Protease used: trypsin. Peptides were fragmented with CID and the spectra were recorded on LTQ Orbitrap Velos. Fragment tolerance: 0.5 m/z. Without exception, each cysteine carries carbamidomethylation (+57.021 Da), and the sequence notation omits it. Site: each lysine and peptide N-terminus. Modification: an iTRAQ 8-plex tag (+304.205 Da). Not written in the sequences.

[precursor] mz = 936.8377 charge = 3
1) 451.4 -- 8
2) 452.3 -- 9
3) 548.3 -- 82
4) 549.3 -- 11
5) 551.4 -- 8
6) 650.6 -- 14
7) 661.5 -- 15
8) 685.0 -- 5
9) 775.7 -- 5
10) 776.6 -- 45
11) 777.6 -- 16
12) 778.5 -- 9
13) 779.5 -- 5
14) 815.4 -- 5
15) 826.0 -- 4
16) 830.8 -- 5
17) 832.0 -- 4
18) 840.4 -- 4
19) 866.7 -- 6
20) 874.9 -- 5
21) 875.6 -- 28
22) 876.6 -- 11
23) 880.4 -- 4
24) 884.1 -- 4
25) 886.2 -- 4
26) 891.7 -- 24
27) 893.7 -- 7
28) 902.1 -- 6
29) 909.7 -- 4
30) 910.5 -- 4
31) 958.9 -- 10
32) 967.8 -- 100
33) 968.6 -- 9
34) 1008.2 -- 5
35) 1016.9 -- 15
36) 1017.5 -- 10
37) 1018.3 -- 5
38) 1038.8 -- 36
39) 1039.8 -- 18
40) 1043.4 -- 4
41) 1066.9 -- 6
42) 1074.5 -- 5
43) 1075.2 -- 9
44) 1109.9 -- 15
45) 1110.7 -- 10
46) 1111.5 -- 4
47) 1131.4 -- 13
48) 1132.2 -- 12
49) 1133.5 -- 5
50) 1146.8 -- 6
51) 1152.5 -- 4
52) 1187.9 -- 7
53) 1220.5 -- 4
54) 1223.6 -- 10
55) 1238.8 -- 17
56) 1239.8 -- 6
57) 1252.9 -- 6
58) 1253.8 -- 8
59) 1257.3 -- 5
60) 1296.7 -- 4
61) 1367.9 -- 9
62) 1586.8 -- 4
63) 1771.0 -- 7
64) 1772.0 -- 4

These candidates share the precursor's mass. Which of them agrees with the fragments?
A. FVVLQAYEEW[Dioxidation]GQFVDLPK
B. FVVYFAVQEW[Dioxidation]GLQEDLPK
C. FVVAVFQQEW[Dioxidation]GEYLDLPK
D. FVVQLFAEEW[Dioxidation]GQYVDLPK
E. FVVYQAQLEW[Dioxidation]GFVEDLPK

The answer is D.

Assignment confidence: 0.85
Peak annotations:
| m/z | ion |
|---|---|
| 451.4 | y1 +K |
| 548.3 | y2 +P |
| 661.5 | y3 +L |
| 776.6 | y4 +D |
| 875.6 | y5 +V |
| 1223.6 | y8 +GQY |
| 452.3 | b1 +F |
| 551.4 | b2 +V |
| 650.6 | b3 +V |
| 891.7 | b5 +QL |
| 1109.9 | b7 +FA |
| 1238.8 | b8 +E |
| 1367.9 | b9 +E |
| 967.8 | b13²⁺ |
| 1016.9 | b14²⁺ +V |
| 1074.5 | b15²⁺ +D |
| 1131.4 | b16²⁺ +L |
| 1038.8 | y6 or b6 |
| 549.3 | y2 isotope |
| 777.6 | y4 isotope |
| 876.6 | y5 isotope |
| 1110.7 | b7 isotope |
| 1239.8 | b8 isotope |